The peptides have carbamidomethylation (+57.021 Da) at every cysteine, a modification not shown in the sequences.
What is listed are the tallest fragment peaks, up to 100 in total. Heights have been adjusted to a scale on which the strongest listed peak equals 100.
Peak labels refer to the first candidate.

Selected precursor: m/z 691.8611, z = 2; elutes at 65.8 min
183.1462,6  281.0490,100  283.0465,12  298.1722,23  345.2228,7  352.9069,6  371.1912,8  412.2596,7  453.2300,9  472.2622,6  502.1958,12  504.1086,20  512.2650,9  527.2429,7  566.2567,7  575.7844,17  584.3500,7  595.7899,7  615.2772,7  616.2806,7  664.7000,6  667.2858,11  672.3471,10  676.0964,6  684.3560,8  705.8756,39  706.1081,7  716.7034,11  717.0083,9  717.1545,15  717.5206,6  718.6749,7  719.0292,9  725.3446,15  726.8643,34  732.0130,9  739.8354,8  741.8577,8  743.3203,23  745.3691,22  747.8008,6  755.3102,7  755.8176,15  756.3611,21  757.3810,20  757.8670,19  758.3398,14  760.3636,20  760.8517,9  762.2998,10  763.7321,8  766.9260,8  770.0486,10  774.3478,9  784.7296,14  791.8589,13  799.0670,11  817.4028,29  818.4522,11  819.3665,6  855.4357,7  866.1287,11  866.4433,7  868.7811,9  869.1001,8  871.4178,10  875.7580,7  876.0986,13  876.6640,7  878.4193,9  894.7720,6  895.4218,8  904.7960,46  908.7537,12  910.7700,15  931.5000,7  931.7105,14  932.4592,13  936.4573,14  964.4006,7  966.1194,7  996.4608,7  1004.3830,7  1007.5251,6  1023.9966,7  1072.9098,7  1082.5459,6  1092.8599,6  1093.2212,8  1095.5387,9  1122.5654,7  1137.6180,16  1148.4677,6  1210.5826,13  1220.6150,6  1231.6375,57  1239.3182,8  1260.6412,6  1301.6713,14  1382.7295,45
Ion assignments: 345.2228 is y3, 453.2300 is b4, 817.4028 is y7
Shortlist:
#1 [Gln->pyro-Glu]-QVLEIEEVDAVR - 90%
PTMs: cyclisation to pyroglutamate on the N-terminus | Precursor error: -0.9 ppm | Explained intensity: 3% | Bond coverage: 3 of 11 | Taxon: Cuniculiplasma divulgatum | Neutral mass: 1381.708 Da | Residues whose order the peaks leave open: Q1-E4, E6-D9, A10-R12

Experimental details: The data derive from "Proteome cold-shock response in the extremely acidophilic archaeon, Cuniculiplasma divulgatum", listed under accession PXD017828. The sample analysed here came from Cuniculiplasma divulgatum. Recorded for this sample: strain: S5 (JCM 30642T); material: cells; medium: modified DSMZ medium 88. The peptides result from digestion with trypsin.